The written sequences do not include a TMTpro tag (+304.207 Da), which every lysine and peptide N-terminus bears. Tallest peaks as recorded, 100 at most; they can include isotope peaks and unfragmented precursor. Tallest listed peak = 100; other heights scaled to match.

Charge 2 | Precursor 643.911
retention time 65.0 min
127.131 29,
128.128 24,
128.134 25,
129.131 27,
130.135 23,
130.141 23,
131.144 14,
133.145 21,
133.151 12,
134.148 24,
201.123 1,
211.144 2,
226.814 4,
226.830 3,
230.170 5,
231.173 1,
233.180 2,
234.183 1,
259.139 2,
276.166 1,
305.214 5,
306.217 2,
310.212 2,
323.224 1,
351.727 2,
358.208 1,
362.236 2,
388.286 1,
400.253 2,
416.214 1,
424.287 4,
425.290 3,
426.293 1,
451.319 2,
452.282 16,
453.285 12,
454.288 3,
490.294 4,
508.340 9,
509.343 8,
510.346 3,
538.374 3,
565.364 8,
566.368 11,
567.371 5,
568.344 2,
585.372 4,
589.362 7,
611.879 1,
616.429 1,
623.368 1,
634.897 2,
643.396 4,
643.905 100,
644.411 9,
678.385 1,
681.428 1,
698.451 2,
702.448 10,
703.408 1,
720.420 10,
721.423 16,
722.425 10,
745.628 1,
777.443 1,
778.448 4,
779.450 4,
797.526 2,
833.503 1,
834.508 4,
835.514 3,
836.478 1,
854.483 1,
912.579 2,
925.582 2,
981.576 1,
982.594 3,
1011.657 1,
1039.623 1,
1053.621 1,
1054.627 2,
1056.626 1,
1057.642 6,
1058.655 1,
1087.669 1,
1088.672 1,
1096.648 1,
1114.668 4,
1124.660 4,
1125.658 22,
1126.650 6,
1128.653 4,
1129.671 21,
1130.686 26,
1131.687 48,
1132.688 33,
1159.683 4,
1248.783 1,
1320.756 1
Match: GQVLPLVTR [probable, 90%]
Mods: only the fixed ones
Calculated monoisotopic mass: 1285.8043 Da
Bonds covered: 6 of 8
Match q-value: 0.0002
Residues whose order the peaks leave open: P5-L6, T8-R9
Assigned peaks: 643.905: precursor++, 127.131: reporter ion, 129.131: reporter ion, 128.134: reporter ion, 128.128: reporter ion, 134.148: reporter ion, 130.141: reporter ion, 130.135: reporter ion, 133.145: reporter ion, 131.144: reporter ion, 133.151: reporter ion, 702.448: b4, 644.411: precursor++ M+1, 589.362: b3, 305.214: tag ion, 490.294: b2, 585.372: y5, 698.451: y6, 912.579: b6, 568.344: y5-NH3, 362.236: b1, 259.139: y2-NH3, 797.526: y7, 634.897: precursor-H2O++, 306.217: tag ion M+1, 925.582: y8, 681.428: y6-NH3, 1011.657: b7, 358.208: y3-NH3, 276.166: y2

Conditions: Protease for the digest: trypsin. Tandem mass spectra were obtained on Orbitrap Fusion Lumos.